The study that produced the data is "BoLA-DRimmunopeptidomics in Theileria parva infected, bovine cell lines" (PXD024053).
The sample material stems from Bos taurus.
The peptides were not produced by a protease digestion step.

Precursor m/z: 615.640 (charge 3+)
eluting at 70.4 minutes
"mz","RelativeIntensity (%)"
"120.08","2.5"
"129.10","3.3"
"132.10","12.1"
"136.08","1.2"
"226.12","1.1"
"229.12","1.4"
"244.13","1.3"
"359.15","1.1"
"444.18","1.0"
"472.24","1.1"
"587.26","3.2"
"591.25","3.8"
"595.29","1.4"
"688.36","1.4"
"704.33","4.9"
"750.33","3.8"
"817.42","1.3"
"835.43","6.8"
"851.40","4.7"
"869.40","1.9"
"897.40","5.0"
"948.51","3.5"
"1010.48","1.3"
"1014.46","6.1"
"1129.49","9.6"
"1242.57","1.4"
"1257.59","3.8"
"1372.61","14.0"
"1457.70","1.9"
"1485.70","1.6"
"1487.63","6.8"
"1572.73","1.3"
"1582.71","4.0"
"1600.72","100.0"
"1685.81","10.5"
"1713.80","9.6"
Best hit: LDDKDYFLFRDGDIL, 0.99
Mods: none | Chemical formula: C85H125N19O27 | Theoretical neutral mass: 1843.8992 Da | Matched intensity: 75% | Backbone bonds with an ion: 10 of 14 | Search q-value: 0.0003 | Taxon: Bos taurus
Peak assignments:
- b13+, 1600.72
- y1+, 132.10
- a14+, 1685.81
- b14+, 1713.80
- y7+, 835.43
- b7+, 897.40
- b13-H2O+, 1582.71
- b6+, 750.33
- y8+, 948.51
- b5+, 587.26
- Imm-F, 120.08
- a7+, 869.40
- a12+, 1457.70
- b12+, 1485.70
- b2+, 229.12
- y6+, 688.36
- b8+, 1010.48
- y7-H2O+, 817.42
- a13+, 1572.73
- internal DK, 244.13
- Imm-Y, 136.08
- internal DDK, 359.15
- b4+, 472.24
- internal RDGD, 444.18